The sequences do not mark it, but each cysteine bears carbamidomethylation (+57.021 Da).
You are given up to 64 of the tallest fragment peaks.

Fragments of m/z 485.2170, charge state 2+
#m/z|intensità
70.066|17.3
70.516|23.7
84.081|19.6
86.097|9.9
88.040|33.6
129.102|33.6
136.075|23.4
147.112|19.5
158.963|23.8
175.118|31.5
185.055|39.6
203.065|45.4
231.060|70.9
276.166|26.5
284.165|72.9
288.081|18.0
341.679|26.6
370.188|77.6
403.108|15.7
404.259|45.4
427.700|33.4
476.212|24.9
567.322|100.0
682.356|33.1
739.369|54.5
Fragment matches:
y1	175.118
y2	276.166
y3	404.259
y4	567.322
y4^2+	284.165
y5^2+	341.679
y6	739.369
y6^2+	370.188
y7^2+	427.700
b2	231.060
b3	288.081
b4	403.108
a1	88.040
a2	203.065
p-18^2+	476.212
imm K-17	84.081
imm Y	136.075
Assignment: DDGN[Deamidated]YKTR
ID confidence: almost certain, 99%
Chemical formula: C39H60N12O17; Monoisotopic mass: 968.4199 Da; Bonds covered: 7 of 7; Protein: Green fluorescent protein (GFP, P42212); Species: Aequorea victoria

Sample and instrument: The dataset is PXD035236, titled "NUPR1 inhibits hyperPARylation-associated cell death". Derived from Homo sapiens. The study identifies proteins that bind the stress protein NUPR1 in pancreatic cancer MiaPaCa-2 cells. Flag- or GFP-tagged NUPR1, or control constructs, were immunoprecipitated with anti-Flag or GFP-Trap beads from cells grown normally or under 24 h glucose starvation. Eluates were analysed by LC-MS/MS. Protein digestion was performed with trypsin. The instrument was Q Exactive Plus, and the fragmentation method was HCD.